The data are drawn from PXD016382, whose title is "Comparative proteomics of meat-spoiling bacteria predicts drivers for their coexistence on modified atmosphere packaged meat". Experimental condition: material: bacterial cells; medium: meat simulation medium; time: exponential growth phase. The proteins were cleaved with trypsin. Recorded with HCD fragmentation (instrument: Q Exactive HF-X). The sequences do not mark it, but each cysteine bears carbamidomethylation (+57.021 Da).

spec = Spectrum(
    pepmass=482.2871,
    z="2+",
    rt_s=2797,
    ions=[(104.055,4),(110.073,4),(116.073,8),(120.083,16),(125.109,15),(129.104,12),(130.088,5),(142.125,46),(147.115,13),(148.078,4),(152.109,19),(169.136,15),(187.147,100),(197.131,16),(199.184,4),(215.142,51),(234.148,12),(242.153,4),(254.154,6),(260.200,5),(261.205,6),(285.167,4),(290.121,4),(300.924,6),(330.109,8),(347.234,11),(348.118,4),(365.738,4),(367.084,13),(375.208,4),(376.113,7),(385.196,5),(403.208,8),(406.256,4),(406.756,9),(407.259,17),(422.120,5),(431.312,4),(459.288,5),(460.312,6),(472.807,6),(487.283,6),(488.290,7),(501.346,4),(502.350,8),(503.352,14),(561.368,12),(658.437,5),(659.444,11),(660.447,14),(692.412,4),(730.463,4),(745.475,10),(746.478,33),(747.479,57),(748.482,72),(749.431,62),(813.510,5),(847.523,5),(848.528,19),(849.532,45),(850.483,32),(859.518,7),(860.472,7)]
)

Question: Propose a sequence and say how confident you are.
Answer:
#1 LTGMTLLSK (99%)

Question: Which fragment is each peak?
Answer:
- 147.115: y1
- 234.148: y2
- 347.234: y3
- 561.368: y5
- 692.412: y6
- 749.431: y7
- 850.483: y8
- 215.142: b2
- 403.208: b4
- 129.104: y1-18
- 130.088: y1-17
- 197.131: b2-18
- 254.154: b3-18
- 385.196: b4-18
- 187.147: a2
- 290.121: internal-TGM
- 104.055: imm. M

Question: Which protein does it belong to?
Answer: phosphoenolpyruvate--glycerone phosphotransferase (dhaL, A0A1D2KTQ8, Brochothrix thermosphacta), residues 66 to 74.

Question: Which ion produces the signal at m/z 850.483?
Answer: Peak m/z 850.483 -> y8: the last 8 residues (TGMTLLSK), charge 1+.